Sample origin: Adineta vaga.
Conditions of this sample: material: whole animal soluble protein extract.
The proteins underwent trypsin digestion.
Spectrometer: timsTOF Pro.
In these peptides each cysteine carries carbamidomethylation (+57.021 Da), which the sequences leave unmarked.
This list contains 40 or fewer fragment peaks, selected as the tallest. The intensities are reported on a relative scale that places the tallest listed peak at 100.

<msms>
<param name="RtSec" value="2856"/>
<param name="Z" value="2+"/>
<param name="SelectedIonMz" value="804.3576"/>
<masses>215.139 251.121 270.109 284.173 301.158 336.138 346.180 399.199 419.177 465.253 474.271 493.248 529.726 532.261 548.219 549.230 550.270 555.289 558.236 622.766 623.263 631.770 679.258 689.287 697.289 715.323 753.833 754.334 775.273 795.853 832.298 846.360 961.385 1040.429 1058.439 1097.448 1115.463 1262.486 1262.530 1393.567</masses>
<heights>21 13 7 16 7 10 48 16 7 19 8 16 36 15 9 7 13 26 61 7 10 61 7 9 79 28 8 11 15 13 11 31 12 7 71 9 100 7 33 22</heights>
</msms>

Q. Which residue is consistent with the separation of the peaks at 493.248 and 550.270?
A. The match is glycine (G): gap 57.022, residue mass 57.021.

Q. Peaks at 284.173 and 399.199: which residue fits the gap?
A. The interval measures 115.026 and matches aspartate (D), residue mass 115.027.

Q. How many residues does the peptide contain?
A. 14 amino acid residues.

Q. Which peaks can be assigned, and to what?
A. {"b2": 215.139, "int. GPD": 270.109, "y2": 284.173, "int. MFG": 336.138, "b3": 346.180, "y3": 399.199, "a4": 465.253, "b4": 493.248, "y9++": 529.726, "b5-H2O": 532.261, "y10-H2O++": 549.230, "b5": 550.270, "y5": 555.289, "y10++": 558.236, "y11-H2O++": 622.766, "y11-NH3++": 623.263, "y11++": 631.770, "y12++": 697.289, "y6": 715.323, "y13++": 753.833, "y13++ 13C": 754.334, "y7": 846.360, "y8": 961.385, "y9-H2O": 1040.429, "y9": 1058.439, "y10-H2O": 1097.448, "y10": 1115.463, "y11": 1262.530, "y12": 1393.567}

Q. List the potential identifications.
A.
1) TIMFGPDMCGVDHK (confidence 99%)

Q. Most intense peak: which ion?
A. m/z: 1115.463 | Ion: y10 | Description: the last 10 residues (GPDMCGVDHK), charge 1+

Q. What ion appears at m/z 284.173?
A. The ion y2 accounts for m/z 284.173: the last 2 residues (HK), charge 1+.